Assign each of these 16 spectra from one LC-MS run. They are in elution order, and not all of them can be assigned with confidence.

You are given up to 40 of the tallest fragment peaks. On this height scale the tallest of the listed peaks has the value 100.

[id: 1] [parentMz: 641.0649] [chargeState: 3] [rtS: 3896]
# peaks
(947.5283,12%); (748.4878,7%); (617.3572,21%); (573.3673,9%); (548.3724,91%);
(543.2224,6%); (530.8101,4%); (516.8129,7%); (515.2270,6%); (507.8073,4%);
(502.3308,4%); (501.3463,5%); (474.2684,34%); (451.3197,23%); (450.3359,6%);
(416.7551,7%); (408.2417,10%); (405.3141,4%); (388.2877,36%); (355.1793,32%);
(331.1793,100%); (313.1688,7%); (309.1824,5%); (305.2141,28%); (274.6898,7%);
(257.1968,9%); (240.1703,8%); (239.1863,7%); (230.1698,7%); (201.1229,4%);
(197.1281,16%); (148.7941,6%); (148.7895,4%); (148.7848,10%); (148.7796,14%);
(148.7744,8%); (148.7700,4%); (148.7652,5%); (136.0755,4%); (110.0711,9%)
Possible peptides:
1. [+304.2071]-AGLWSQRRLPK[+304.2071] selected as M+1 (prob. 40%)
Neutral mass: 1920.173 Da (M+1 peak)
Peak annotations:
y2+	548.3724
tag ion	305.2141
y1+	451.3197
b6+	947.5283
y2++	274.6898

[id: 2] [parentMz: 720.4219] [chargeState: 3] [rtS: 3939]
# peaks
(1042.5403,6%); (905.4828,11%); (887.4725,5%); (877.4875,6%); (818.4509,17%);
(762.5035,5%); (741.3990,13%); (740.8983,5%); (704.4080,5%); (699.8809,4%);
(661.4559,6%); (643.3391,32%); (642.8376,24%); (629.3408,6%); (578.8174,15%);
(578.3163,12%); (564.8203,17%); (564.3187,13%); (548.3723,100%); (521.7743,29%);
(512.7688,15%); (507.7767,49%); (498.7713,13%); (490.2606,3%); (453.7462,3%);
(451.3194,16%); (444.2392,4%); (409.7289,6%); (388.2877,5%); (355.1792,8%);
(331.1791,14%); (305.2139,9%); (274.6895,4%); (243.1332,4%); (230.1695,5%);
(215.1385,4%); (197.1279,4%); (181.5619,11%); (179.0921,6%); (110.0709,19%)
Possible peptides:
1. [+304.2071]-RNENAC[+57.0215]K[+304.2071]GAPK[+304.2071] selected as M+2 (prob. 98%)
Chemical formula: C73[13C]21H160N22[15N]6O26S; Bond coverage: 5 of 10; Neutral mass: 2158.244 Da (M+2 peak)
Peak annotations:
y2+	548.3723
b4+	818.4509
y1+	451.3194
b7++	741.3990
tag ion	305.2139
b4++	409.7289
b3+	704.4080
y2++	274.6895

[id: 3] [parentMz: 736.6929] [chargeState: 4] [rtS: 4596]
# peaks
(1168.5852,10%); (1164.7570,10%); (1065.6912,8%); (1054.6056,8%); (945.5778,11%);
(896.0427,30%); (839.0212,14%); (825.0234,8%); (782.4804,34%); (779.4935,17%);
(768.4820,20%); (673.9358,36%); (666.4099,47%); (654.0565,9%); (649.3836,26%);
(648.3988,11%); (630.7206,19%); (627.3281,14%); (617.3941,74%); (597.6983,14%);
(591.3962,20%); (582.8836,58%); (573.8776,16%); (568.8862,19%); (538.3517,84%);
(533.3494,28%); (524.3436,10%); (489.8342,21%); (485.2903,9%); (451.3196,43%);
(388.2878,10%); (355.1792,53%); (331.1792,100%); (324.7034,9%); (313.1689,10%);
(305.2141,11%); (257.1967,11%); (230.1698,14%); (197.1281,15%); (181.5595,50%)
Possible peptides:
1. [+304.2071]-IK[+304.2071]QSVGNK[+304.2071]SM[+15.9949]SFPTGK[+304.2071] selected as M+2 (prob. 35%)
Neutral mass: 2942.742 Da (M+2 peak)
Peak annotations:
b5++	582.8836
y1+	451.3196
b4++	533.3494
b3++	489.8342
b5-H2O++	573.8776
tag ion	305.2141
b4-H2O++	524.3436
b5+	1164.7570
b4+	1065.6912

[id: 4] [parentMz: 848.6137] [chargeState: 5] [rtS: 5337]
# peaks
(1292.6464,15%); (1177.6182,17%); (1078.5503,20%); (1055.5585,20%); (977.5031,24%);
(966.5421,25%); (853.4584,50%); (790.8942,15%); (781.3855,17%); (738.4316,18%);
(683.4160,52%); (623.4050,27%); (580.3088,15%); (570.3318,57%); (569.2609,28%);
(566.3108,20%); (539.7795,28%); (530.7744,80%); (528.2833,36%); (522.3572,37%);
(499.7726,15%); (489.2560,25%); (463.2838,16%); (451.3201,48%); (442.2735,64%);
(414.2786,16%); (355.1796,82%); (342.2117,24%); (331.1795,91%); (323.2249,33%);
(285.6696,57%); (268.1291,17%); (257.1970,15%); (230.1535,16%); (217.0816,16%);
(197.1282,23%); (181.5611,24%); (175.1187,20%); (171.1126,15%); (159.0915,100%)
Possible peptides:
1. [+304.2071]-HQLWEGWPTSATDDSM[+15.9949]C[+57.0215]LAESGLSYPC[+57.0215]HRLTVGR selected as M+1 (prob. 55%)
Neutral mass: 4238.032 Da (M+1 peak)
Peak annotations:
W immonium	159.0915
b1+	442.2735
b2++	285.6696
b2+	570.3318
b3+	683.4160
b6++	528.2833
y9-NH3++	539.7795
b3++	342.2117
y1+	175.1187
b6+	1055.5585
y9-NH3+	1078.5503
a1+	414.2786
b11-NH3++	790.8942
b5++	499.7726

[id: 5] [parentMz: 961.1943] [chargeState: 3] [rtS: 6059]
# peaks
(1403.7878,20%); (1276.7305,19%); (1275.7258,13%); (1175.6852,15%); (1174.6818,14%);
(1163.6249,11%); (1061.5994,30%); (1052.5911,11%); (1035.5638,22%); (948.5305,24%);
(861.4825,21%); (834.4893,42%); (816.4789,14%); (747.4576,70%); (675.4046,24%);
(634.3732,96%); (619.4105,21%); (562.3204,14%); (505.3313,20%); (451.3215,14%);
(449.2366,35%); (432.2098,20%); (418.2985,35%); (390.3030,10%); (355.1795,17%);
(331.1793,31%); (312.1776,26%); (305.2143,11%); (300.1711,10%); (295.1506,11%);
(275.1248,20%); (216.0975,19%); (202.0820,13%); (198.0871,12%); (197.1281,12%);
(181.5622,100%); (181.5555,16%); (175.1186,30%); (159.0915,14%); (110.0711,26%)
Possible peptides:
1. [+304.2071]-LSELSNSQQSVQTLSLWLIHHR selected as M+1 (prob. 98%)
Chemical formula: C121[13C]7H207N35[15N]2O38; Bond coverage: 18 of 21; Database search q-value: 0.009; Neutral mass: 2880.561 Da (M+1 peak)
Peak annotations:
b3+	634.3732
b4+	747.4576
b5+	834.4893
y3+	449.2366
b1+	418.2985
y1+	175.1186
y8+	1061.5994
H immonium	110.0711
y2+	312.1776
b6+	948.5305
y5+	675.4046
b7+	1035.5638
y6+	861.4825
y11+	1403.7878
b2+	505.3313
int(HH)	275.1248
y3-NH3+	432.2098
y10+ 13C	1276.7305
int(SQ)	216.0975
y9+ 13C	1175.6852
y9+	1174.6818
b5-H2O+	816.4789
W immonium	159.0915
y4+	562.3204
y10+	1275.7258
int(SN)	202.0820
int(SQ-H2O)	198.0871
tag ion	305.2143
b8+	1163.6249
y2-NH3+	295.1506
int(LW)	300.1711
a1+	390.3030

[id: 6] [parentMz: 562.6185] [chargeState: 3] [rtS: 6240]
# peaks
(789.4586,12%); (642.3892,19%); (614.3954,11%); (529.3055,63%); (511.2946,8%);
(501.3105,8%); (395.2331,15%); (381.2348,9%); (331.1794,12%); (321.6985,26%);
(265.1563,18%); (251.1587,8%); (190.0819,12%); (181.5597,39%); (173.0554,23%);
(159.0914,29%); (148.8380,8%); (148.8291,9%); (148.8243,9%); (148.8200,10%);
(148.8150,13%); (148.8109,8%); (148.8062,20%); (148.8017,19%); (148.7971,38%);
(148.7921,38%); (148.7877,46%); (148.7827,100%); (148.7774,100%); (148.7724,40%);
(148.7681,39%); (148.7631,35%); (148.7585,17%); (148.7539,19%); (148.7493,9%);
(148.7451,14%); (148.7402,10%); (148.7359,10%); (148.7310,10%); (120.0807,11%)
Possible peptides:
1. [+304.2071]-SHIFFWTWSGN (prob. 45%)
Neutral mass: 1684.834 Da
Peak annotations:
b2+	529.3055
W immonium	159.0914
b3++	321.6985
y2-NH3+	173.0554
b3+	642.3892
b2++	265.1563
b4++	395.2331
b4+	789.4586
y2+	190.0819
F immonium	120.0807
a3+	614.3954
b2-H2O+	511.2946
a2+	501.3105

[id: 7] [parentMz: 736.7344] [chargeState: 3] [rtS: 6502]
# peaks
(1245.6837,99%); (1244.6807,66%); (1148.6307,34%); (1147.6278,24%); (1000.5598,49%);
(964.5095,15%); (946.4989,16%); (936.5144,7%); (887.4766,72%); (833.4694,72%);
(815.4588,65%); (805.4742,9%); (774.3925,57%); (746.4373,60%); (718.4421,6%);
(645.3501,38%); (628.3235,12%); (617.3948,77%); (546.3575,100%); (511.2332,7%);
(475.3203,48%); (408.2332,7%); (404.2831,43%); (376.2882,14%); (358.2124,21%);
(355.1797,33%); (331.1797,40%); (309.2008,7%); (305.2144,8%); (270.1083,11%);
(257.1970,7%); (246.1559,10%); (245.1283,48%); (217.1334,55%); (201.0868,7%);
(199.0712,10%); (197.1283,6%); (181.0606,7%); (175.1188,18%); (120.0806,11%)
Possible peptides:
1. [+304.2071]-VAAAESMP[+15.9949]LLLEC[+57.0215]ARVR selected as M+2 (prob. 60%)
2. [+304.2071]-VAAAESM[+15.9949]PLLLEC[+57.0215]ARVR selected as M+2 (prob. 25%)
Neutral mass: 2207.181 Da (M+2 peak)
Peak annotations for the first candidate:
b3+	546.3575
b4+	617.3948
b6+	833.4694
b6-H2O+	815.4588
b5+	746.4373
b2+	475.3203
b1+	404.2831
y5++	331.1797
y1+	175.1188
b7-H2O+	946.4989
b7+	964.5095
a1+	376.2882
a6+	805.4742
tag ion	305.2144
a7+	936.5144
int(AE)	201.0868
a5+	718.4421

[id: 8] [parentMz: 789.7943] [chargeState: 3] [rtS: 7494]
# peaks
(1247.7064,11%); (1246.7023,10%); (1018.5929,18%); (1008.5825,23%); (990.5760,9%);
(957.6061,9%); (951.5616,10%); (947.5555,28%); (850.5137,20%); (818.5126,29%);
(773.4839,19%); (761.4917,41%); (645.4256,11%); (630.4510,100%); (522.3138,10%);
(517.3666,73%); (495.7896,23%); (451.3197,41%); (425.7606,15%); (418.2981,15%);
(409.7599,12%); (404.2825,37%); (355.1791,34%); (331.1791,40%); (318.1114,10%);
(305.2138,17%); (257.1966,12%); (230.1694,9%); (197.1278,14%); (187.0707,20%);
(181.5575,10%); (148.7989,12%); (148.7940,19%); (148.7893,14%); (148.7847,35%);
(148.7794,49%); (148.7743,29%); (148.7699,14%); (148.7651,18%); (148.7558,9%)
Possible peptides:
1. [+304.2071]-IVQQIAILM[+15.9949]GC[+57.0215]AILPHLR selected as M+1 (prob. 55%)
Neutral mass: 2366.361 Da (M+1 peak)
Peak annotations:
b2+	517.3666
b4+	773.4839
tag ion	305.2138
b1+	418.2981
b3+	645.4256
y4+	522.3138
b6+	957.6061

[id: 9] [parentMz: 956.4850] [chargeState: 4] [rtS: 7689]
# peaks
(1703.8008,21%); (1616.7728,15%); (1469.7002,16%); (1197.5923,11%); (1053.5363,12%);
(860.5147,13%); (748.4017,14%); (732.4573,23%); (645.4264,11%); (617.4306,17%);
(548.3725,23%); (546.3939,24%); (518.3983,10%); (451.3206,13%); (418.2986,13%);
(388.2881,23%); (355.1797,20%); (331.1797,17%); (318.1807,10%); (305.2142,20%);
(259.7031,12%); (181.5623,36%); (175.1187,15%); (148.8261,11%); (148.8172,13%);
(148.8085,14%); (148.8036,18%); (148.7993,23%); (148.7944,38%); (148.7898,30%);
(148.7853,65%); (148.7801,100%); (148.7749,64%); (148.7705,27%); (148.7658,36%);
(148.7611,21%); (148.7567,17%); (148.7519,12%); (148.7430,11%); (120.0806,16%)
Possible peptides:
1. [+304.2071]-KLADQC[+57.0215]TGLQGFLVFHSFGGGTGSGFTSLLMER (prob. 60%)
2. K[+304.2071]LADQC[+57.0215]TGLQGFLVFHSFGGGTGSGFTSLLMER (prob. 25%)
Neutral mass: 3821.911 Da
Peak annotations for the first candidate:
b2+	546.3939
b4+	732.4573
y17+	1703.8008
tag ion	305.2142
b3+	617.4306
F immonium	120.0806
y15+	1469.7002
y16+	1616.7728
y1+	175.1187
y6+	748.4017
b5+	860.5147
y9+	1053.5363
y11+	1197.5923
int(GFL)	318.1807
a2+	518.3983

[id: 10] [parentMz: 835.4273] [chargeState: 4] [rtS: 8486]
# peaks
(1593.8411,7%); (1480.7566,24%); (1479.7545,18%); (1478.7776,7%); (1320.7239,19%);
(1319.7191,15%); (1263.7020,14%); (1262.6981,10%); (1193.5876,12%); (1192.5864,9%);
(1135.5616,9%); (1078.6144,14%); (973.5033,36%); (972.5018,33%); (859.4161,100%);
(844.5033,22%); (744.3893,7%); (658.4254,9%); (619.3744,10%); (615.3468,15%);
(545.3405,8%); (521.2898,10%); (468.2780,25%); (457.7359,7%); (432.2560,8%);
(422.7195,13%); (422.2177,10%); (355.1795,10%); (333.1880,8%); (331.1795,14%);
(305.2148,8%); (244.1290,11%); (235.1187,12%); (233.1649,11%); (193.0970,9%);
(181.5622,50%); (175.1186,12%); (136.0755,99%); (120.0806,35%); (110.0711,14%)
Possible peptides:
1. [+304.2071]-YFEDIYGYSGVFIC[+57.0215]GPSPHWLLVTGR selected as M+1 (prob. 99%)
Chemical formula: C152[13C]7H226N34[15N]2O41S; Bond coverage: 17 of 25; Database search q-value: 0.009; Neutral mass: 3337.680 Da (M+1 peak)
Peak annotations:
b4+	859.4161
Y immonium	136.0755
b5+ 13C	973.5033
F immonium	120.0806
b5+	972.5018
b1+	468.2780
y13+ 13C	1480.7566
y7+	844.5033
y12+ 13C	1320.7239
y13+	1479.7545
y12+	1319.7191
b2+	615.3468
y9+	1078.6144
y11+ 13C	1263.7020
H immonium	110.0711
y1+	175.1186
b7+ 13C	1193.5876
int(PH)	235.1187
int(SGV)	244.1290
y11+	1262.6981
b7+	1192.5864
y6+	658.4254
b6+	1135.5616
tag ion	305.2148
y5+	545.3405
y4+	432.2560
y3+	333.1880
b3+	744.3893

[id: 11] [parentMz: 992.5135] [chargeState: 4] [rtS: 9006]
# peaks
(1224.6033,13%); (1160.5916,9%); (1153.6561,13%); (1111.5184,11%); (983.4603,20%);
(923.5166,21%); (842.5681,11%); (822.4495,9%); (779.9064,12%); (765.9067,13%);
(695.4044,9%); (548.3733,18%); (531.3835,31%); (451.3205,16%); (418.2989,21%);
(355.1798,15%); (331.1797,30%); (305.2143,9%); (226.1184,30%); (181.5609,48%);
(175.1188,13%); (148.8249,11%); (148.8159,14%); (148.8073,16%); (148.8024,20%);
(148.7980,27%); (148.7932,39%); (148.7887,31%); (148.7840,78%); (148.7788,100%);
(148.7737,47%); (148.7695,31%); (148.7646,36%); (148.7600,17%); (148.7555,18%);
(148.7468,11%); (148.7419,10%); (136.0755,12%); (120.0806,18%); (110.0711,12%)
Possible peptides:
1. [+304.2071]-LYNLDVFQYELYNPM[+15.9949]ALYGSVPVLLAHNPHR (prob. 50%)
Neutral mass: 3966.025 Da
Peak annotations:
b1+	418.2989
b5+	923.5166
F immonium	120.0806
y10+	1153.6561
y1+	175.1188
Y immonium	136.0755
H immonium	110.0711
tag ion	305.2143
b3+	695.4044

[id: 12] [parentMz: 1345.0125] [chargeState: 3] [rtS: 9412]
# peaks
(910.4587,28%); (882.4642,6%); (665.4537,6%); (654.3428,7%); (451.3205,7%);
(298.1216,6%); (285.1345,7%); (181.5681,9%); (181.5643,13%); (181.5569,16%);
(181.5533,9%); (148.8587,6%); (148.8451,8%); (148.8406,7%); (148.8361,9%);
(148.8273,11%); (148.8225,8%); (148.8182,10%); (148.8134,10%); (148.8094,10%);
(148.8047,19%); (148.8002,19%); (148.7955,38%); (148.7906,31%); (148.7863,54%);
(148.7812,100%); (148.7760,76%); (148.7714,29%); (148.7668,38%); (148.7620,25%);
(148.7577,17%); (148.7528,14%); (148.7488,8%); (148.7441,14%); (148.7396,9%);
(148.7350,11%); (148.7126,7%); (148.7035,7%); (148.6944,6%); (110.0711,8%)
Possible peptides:
1. [+304.2071]-FSDAGQPMSFVLEFHFEPNEYFTNEVLTK[+304.2071] selected as M+1 (prob. 55%)
Neutral mass: 4032.016 Da (M+1 peak)
Peak annotations:
b6+	910.4587
H immonium	110.0711
y1+	451.3205
b3+	654.3428
y3+	665.4537
a6+	882.4642

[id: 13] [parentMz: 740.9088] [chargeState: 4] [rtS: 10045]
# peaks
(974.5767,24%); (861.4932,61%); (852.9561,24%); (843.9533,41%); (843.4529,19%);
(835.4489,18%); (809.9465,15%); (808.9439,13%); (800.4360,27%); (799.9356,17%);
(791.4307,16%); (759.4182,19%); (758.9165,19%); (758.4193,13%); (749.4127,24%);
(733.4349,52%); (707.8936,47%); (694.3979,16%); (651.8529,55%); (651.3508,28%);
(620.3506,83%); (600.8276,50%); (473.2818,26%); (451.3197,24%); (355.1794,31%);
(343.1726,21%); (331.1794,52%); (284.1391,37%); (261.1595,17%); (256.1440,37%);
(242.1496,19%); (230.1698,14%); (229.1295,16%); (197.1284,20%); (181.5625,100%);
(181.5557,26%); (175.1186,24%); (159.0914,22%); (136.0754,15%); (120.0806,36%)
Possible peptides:
1. [+304.2071]-WRPPPFDTLTTSPWLQLFINAR (prob. 99%)
Chemical formula: C135[13C]7H211N33[15N]2O34; Bond coverage: 11 of 21; Neutral mass: 2959.606 Da
Peak annotations:
y5+	620.3506
y7+	861.4932
y6+	733.4349
b7++	600.8276
b9++	707.8936
int(PW-CO)	256.1440
int(PW)	284.1391
F immonium	120.0806
b8++	651.3508
b11-H2O++ 13C	800.4360
y4+	473.2818
b10-H2O++	749.4127
y1+	175.1186
y8+	974.5767
W immonium	159.0914
y3-NH3+	343.1726
b10++ 13C2	759.4182
int(LQ)	242.1496
b10++ 13C	758.9165
b12-H2O++	843.4529
b11-H2O++	799.9356
int(LF)	261.1595
y2-NH3+	229.1295
b10++	758.4193
b11++	808.9439

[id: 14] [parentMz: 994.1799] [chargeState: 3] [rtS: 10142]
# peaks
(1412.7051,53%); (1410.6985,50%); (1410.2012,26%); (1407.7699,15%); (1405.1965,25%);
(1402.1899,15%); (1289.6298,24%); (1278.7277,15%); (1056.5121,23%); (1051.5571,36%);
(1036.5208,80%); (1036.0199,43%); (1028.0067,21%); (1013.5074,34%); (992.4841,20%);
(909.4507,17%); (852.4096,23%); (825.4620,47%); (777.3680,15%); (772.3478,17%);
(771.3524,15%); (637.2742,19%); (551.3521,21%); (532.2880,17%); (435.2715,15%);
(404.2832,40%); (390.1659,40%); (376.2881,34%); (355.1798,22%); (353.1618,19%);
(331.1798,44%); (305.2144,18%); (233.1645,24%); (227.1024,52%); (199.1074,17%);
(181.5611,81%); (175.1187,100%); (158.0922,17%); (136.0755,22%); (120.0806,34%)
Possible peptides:
1. LSARRDLIMDNC[+57.0215]EELIPEYLNFIR (prob. 60%)
Neutral mass: 2979.518 Da
Peak annotations:
y1+	175.1187
y6+	825.4620
int(PEY)	390.1659
y8+	1051.5571
F immonium	120.0806
Y immonium	136.0755
y1-NH3+	158.0922
y4-NH3+	532.2880
y3+	435.2715

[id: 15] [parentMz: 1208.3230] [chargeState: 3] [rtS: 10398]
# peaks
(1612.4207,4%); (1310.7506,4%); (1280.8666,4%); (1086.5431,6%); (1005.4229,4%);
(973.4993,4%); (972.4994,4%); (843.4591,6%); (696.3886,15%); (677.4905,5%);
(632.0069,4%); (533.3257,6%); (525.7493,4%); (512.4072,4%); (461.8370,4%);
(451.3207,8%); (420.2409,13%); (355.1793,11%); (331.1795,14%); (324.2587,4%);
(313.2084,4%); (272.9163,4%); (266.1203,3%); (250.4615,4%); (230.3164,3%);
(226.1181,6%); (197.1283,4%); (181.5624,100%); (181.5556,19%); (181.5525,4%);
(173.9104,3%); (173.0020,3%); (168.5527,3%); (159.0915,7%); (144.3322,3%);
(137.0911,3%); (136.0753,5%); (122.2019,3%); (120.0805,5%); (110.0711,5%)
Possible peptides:
1. [+304.2071]-DLYFEGGVSSVYLWDLDHGFAGVILIK[+304.2071] selected as M+1 (prob. 90%)
Chemical formula: C160[13C]14H259N33[15N]4O46; Bond coverage: 8 of 26; Neutral mass: 3621.947 Da (M+1 peak)
Peak annotations:
b3+	696.3886
b1+	420.2409
y1+	451.3207
W immonium	159.0915
b4+	843.4591
b2+	533.3257
b7+	1086.5431
H immonium	110.0711
F immonium	120.0805
Y immonium	136.0753
y3+	677.4905
b5+ 13C	973.4993
b5+	972.4994

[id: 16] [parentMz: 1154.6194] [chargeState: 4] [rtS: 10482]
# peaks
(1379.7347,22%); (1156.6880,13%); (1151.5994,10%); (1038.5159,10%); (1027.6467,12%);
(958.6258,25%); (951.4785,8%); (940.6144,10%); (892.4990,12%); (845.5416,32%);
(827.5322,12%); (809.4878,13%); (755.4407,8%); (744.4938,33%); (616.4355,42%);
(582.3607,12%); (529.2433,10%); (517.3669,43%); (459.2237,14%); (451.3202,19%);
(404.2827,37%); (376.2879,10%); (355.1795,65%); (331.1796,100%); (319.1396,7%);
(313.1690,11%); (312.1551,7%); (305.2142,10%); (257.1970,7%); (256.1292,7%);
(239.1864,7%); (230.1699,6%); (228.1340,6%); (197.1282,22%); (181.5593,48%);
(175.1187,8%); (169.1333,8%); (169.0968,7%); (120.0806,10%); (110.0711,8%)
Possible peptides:
1. [+304.2071]-VGEC[+57.0215]EASAM[+15.9949]LPLEC[+57.0215]QYLN[+0.9840]K[+304.2071]NALTTLAGPLTPPVK[+304.2071] (prob. 25%)
2. [+304.2071]-VGEC[+57.0215]EASAM[+15.9949]LPLEC[+57.0215]QYLNK[+304.2071]N[+0.9840]ALTTLAGPLTPPVK[+304.2071] (prob. 25%)
3. [+304.2071]-VGEC[+57.0215]EASAM[+15.9949]LPLEC[+57.0215]Q[+0.9840]YLNK[+304.2071]NALTTLAGPLTPPVK[+304.2071] (prob. 5%)
4. [+304.2071]-VGEC[+57.0215]EASAM[+15.9949]LPLEC[+57.0215]QYLNK[+304.2071]NALTTLAGPLTPPVK[+304.2071] selected as M+1 (prob. 5%)
Neutral mass: 4614.448 Da
Peak annotations for the first candidate:
b1+	404.2827
y4+	744.4938
y5+	845.5416
y6+	958.6258
y1+	451.3202
y5-H2O+	827.5322
y6-H2O+	940.6144
a1+	376.2879
tag ion	305.2142

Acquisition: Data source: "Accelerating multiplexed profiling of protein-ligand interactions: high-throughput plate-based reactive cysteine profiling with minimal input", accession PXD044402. Derived from Homo sapiens. The study develops a plate-based, low-input, 18-plex TMT reactive cysteine profiling platform and uses it to screen electrophile libraries and covalent drugs for cysteine engagement in native human cell proteomes. Compound-treated lysates are labelled with a desthiobiotin iodoacetamide probe, multiplexed with TMT, enriched on streptavidin and analysed by LC-MS/MS. The sample: strain: HEK293T; material: cell lysate; extract: DBIA-labelled cysteine peptides, streptavidin enrichment. The protein sample was treated with trypsin for digestion. Fragmentation was carried out by HCD, with Orbitrap Eclipse as the instrument.